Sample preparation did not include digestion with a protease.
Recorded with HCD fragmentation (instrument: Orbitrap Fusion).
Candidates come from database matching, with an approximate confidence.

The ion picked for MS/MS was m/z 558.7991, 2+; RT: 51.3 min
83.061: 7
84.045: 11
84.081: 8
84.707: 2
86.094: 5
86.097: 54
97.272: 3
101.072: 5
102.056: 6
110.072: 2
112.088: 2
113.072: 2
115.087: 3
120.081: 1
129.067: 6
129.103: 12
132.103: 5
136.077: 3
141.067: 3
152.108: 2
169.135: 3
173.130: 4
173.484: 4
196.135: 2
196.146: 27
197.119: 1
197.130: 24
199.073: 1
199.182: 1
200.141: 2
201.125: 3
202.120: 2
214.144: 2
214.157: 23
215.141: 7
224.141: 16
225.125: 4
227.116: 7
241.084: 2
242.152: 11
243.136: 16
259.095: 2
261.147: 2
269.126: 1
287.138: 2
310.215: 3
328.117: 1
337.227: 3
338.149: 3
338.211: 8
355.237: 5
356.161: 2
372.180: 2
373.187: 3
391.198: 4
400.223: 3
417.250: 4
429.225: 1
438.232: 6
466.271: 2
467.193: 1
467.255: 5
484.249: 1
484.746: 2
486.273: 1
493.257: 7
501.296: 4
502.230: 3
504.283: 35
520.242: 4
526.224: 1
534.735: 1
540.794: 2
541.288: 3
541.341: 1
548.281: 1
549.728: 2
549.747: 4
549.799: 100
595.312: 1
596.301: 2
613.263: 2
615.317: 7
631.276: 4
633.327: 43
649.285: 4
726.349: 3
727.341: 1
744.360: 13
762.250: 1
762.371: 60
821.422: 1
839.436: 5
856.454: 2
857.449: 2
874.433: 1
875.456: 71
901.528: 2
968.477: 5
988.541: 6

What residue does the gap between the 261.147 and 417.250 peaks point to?
The match is arginine (R): gap 156.103, residue mass 156.101.

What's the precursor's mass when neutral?
Result 1115.584 Da; calc: (m/z − 1.00728) × 2.

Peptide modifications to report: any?
No, there is none to report.

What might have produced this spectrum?
#1 QLLEESREL 99%

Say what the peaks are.
y1 +L at 132.103, y2 +E at 261.147, y3 +R at 417.250, y4 +S at 504.283, y5 +E at 633.327, y6 +E at 762.371, y7 +L at 875.456, y7^2+ at 438.232, y8 +L at 988.541, b2 +QL at 242.152, b3 +L at 355.237, b7 at 856.454, b8^2+ +E at 493.257, y2-18 at 243.136, y3-17 at 400.223, y4-18 at 486.273, y5-18 at 615.317, y6-18 at 744.360, y7-18 at 857.449, y7-18^2+ at 429.225, b2-18 at 224.141, b2-17 at 225.125, b3-18 at 337.227, b3-17 at 338.211, b4-18 at 466.271, b4-17 at 467.255, b5-18 at 595.312, b5-17 at 596.301, b7-17 at 839.436, b8-17 at 968.477, b8-18^2+ at 484.249, b8-17^2+ at 484.746, a1 at 101.072, a2 at 214.157, prec-18^2+ at 549.799, int. EE-18 at 241.084, int. EE at 259.095, int. LEE at 372.180, int. ESR at 373.187, int. EESR at 502.230, imm(E-18) at 84.045, imm(L/I) at 86.097, imm(E) at 102.056, imm(R-17) at 112.088